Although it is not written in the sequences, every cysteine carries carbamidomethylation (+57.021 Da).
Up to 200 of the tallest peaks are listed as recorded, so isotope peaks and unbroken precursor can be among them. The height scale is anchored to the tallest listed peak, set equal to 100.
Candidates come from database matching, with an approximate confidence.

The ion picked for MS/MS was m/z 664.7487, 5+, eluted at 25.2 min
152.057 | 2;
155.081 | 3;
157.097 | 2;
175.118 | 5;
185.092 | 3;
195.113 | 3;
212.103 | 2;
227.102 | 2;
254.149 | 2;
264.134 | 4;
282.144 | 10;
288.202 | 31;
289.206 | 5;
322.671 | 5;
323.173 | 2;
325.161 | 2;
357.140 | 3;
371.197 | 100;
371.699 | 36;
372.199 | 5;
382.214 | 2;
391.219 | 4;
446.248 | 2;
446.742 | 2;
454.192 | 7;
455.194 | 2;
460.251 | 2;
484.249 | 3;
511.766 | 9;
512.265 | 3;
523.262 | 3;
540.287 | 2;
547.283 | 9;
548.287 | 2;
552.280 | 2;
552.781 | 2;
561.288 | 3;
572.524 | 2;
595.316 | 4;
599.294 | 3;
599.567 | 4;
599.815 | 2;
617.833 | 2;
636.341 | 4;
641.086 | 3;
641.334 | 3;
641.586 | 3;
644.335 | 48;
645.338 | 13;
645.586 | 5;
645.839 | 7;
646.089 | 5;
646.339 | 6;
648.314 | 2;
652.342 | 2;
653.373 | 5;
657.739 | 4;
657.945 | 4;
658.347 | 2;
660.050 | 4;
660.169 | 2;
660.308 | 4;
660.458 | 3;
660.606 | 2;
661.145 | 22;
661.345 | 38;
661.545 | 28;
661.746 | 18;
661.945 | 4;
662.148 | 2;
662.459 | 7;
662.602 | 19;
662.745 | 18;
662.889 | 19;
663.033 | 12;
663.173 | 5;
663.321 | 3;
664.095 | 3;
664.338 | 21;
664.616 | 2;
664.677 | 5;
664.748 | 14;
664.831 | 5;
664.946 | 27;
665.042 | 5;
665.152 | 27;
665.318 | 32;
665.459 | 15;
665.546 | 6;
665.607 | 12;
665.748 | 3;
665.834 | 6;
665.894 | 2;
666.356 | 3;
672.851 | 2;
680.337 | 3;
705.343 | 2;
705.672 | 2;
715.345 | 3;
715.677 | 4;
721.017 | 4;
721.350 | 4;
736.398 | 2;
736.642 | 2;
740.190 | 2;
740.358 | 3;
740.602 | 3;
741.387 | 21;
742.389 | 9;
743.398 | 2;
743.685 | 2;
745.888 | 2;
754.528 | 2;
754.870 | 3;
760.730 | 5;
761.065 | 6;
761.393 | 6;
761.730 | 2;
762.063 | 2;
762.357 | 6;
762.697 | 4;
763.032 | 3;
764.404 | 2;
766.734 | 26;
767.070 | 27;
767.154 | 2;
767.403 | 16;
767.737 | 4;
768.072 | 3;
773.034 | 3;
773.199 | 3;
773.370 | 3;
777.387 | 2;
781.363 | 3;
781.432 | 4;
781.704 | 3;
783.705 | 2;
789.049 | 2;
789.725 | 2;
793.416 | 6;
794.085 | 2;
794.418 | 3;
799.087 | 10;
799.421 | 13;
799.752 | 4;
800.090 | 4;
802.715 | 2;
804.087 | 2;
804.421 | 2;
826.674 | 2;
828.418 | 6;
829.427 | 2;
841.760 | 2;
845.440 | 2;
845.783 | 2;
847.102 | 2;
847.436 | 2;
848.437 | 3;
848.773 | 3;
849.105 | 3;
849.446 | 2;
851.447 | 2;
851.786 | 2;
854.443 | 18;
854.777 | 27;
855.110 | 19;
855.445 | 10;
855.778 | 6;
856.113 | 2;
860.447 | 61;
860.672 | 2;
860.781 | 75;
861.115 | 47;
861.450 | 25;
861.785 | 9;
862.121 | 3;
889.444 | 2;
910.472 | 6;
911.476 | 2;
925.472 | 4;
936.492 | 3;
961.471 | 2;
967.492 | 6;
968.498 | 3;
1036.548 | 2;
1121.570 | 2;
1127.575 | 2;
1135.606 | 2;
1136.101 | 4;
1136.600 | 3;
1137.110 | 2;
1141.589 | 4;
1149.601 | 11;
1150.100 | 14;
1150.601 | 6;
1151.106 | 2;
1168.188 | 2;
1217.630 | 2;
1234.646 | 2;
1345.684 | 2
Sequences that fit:
- QGRPTLQEGPGLQQKPRPEAEPPSPPSGDLR 0.99
Modifications: none
Chemical formula: C142H231N45O47
Mass error: +0.1 ppm
Intensity explained: 64%
Stretches of unproven order: Q1-T5, P10-G11, K15-E21, G28-D29
Labelled peaks:
175.118 y1+
288.202 y2+
460.251 y4+
547.283 y5+
644.335 y6+
322.671 y6++
741.387 y7+
371.197 y7++
828.418 y8+
925.472 y9+
511.766 y10++
804.087 y23+++
847.102 y24+++
540.287 b5+
653.373 b6+
781.432 b7+
391.219 b7++
910.472 b8+
967.492 b9+
484.249 b9++
1121.570 b11+
561.288 b11++
1234.646 b12+
617.833 b12++
745.888 b14++
1149.601 b21++
766.734 b21+++
799.087 b22+++
860.447 b24+++
325.161 b3-NH3+
523.262 b5-NH3+
636.341 b6-NH3+
764.404 b7-NH3+
382.214 b7-H2O++
552.280 b11-H2O++
1217.630 b12-NH3+
1345.684 b13-NH3+
672.851 b13-H2O++
661.145 precursor-H2O^5
661.345 precursor-NH3^5
664.748 precursor^5
155.081 int(GP)
157.097 int(PS-CO)
185.092 int(PS)
195.113 int(PP)
212.103 int(GPG)
227.102 int(PE)
264.134 int(PPS-H2O)
282.144 int(PPS)
357.140 int(PSGD)
454.192 int(PPSGD)
680.337 int(PRPEAE)
289.206 y2+ isotope
323.173 y6++ isotope
371.699 y7++ isotope
372.199 y7++ 2nd isotope
455.194 int(PPSGD) isotope
512.265 y10++ isotope
548.287 y5+ isotope
552.781 b11-H2O++ isotope
645.338 y6+ isotope
661.545 precursor-NH3^5 isotope
661.746 precursor-NH3^5 2nd isotope
661.945 precursor-NH3^5 3rd isotope
664.946 precursor^5 isotope
665.152 precursor^5 2nd isotope
742.389 y7+ isotope
743.398 y7+ 2nd isotope
767.070 b21+++ isotope
767.403 b21+++ 2nd isotope
767.737 b21+++ 3rd isotope
799.421 b22+++ isotope
799.752 b22+++ 2nd isotope
800.090 b22+++ 3rd isotope
804.421 y23+++ isotope
829.427 y8+ isotope
847.436 y24+++ isotope
860.781 b24+++ isotope
861.115 b24+++ 2nd isotope
861.450 b24+++ 3rd isotope
911.476 b8+ isotope
968.498 b9+ isotope
1150.100 b21++ isotope
1150.601 b21++ 2nd isotope
1151.106 b21++ 3rd isotope

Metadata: Digested with trypsin. Fragmentation was done with HCD.